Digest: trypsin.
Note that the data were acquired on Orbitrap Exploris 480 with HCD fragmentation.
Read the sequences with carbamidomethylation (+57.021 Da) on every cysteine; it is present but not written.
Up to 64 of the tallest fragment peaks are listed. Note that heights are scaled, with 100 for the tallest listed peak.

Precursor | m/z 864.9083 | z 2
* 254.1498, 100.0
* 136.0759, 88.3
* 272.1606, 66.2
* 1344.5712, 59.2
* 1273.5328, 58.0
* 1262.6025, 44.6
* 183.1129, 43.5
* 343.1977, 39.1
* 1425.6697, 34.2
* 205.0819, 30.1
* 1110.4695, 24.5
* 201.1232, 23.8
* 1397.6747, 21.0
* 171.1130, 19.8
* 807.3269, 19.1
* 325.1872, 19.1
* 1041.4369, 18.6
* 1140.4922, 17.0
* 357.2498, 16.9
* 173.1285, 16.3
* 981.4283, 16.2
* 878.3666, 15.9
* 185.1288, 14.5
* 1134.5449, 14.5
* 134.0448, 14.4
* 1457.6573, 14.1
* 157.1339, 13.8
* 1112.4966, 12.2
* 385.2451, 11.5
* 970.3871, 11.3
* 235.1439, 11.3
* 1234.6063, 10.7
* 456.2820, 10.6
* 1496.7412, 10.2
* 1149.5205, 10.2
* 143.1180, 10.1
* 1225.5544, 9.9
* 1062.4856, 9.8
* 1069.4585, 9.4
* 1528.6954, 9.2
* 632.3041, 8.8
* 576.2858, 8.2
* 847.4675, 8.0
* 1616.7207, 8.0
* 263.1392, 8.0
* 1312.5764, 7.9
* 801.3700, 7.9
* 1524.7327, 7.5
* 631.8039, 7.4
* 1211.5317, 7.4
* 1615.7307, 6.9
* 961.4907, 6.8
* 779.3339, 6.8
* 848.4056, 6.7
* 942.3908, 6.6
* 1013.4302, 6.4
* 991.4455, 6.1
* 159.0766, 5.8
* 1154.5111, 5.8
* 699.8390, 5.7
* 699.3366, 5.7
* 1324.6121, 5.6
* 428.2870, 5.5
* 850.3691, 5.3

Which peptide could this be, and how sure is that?
ISALAYEDRDQYVAD
Chance of being right: 0.99

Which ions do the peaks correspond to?
y1 = 134.04 | y2 = 205.08 | y8 = 981.43 | y9 = 1110.47 | y10 = 1273.53 | y11 = 1344.57 | y12 = 1457.66 | y13 = 1528.70 | y14 = 1615.73 | b2 = 201.12 | b3 = 272.16 | b4 = 385.25 | b5 = 456.28 | b10 = 1134.54 | b11 = 1262.60 | b11²⁺ = 631.80 | b12 = 1425.67 | b13 = 1524.73 | b2-H2O = 183.11 | b3-H2O = 254.15 | a2 = 173.13 | a4 = 357.25 | a5 = 428.29 | a11 = 1234.61 | a12 = 1397.67 | a13 = 1496.74 | VA-CO internal = 143.12 | AL-CO internal = 157.13 | SA internal = 159.08 | VA internal = 171.11 | AL internal = 185.13 | YV-CO internal = 235.14 | YV internal = 263.14 | SALA internal = 343.20 | imm(Y) = 136.08 | b11²⁺ isotope = 632.30 | y14 isotope = 1616.72